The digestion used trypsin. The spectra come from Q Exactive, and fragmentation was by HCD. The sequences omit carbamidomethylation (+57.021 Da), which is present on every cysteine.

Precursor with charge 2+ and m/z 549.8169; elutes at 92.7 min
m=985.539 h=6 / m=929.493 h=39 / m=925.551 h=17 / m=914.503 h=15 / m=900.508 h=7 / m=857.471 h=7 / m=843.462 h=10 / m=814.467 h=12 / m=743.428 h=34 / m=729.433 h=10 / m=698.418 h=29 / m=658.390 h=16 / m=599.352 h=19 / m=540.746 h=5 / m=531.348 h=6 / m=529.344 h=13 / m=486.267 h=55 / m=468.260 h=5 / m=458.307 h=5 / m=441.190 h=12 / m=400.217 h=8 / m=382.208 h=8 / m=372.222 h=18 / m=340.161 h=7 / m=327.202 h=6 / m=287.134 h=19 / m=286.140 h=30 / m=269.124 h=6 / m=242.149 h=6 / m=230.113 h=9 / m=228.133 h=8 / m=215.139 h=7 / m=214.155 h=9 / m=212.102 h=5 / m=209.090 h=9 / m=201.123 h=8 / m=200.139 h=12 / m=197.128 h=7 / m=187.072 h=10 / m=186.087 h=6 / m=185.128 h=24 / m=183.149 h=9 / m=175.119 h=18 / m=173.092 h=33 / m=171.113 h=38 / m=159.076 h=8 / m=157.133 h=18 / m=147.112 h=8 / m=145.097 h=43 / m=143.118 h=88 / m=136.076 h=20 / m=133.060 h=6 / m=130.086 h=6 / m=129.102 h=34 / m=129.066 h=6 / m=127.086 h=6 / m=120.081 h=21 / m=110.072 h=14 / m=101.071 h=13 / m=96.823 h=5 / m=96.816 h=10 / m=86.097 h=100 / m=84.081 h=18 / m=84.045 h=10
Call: IAANAEAIVAR - 0.99
Modifications: none | Precursor error: -0.1 ppm | Matched intensity: 23% | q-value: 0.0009 | Observed mass: 1097.619 Da | Order not shown by the fragments: I8-A10
Peaks accounted for:
- imm(E-18), 84.045
- imm(L/I), 86.097
- a2, 157.133
- y1, 175.119
- b2, 185.128
- y4, 458.307
- y5, 529.344
- y6, 658.390
- y7, 729.433
- y8, 843.462
- y9, 914.503
- y10, 985.539